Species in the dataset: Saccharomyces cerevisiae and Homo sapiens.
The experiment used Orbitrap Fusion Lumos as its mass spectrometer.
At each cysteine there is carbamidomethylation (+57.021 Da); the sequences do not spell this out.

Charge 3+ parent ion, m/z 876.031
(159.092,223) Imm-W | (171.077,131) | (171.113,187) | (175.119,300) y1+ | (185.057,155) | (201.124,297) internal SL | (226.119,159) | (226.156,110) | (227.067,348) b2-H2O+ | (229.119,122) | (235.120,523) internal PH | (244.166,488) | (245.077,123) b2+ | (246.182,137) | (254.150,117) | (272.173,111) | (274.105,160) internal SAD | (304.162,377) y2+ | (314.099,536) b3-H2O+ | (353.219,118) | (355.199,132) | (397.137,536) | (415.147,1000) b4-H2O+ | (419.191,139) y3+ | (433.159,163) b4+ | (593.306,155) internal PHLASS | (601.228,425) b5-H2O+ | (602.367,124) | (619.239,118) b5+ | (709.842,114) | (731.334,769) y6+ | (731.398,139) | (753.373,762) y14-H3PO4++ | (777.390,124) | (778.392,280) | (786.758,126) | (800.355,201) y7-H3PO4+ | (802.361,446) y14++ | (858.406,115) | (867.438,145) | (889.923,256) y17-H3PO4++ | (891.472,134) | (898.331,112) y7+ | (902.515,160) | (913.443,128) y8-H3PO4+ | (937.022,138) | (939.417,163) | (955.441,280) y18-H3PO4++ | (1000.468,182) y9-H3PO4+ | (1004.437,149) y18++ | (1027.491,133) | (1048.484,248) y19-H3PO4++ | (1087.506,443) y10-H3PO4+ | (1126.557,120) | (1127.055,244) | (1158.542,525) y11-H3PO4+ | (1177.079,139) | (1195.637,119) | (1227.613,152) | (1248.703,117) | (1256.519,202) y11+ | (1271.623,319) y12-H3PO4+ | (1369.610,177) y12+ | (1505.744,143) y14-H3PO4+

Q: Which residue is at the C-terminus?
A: R, arginine.

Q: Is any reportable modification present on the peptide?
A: Yes. The peptide carries the following: acetylation on the N-terminus and phosphorylation on S17.

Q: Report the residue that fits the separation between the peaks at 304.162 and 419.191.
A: The gap comes to 115.029. The residue that fits is aspartate (D), residue mass 115.027.

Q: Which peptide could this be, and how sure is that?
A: (ac)-SDSTWMSADPHLASSLS(ph)PSQDER
Probability: 99%